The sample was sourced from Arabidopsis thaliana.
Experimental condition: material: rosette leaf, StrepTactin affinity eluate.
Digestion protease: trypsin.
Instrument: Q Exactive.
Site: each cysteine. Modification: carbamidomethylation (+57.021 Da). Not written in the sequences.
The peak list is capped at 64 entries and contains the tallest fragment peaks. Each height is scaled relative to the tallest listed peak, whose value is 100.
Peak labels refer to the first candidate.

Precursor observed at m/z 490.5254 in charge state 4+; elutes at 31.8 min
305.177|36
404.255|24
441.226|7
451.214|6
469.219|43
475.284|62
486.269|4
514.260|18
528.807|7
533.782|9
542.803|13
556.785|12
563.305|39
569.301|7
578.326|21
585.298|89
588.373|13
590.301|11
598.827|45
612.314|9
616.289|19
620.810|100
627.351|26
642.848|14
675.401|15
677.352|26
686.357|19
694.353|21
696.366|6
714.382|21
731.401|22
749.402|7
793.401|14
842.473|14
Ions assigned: 305.18 -> y3 +SAK, 404.26 -> y4 +V, 475.28 -> y5 +A, 588.37 -> y6 +L, 675.40 -> y7 +S, 514.26 -> b4, 627.35 -> b5 +I, 714.38 -> b6 +S, 842.47 -> b7 +K, 542.80 -> b9^2 +LE, 578.33 -> b10^2 +A, 642.85 -> b11^2 +E, 686.36 -> b12^2 +S, 696.37 -> b6-18, 677.35 -> b12-18^2, 486.27 -> prec-17^4
Interpretation: LRDEISKLEAESLAVSAK
Confidence in the match: 99%
Molecular formula: C84H147N23O30; Theoretical neutral mass: 1958.0684 Da; Intensity explained: 42%; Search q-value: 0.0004; Order not shown by the fragments: L1-E4, L8-E9, S16-K18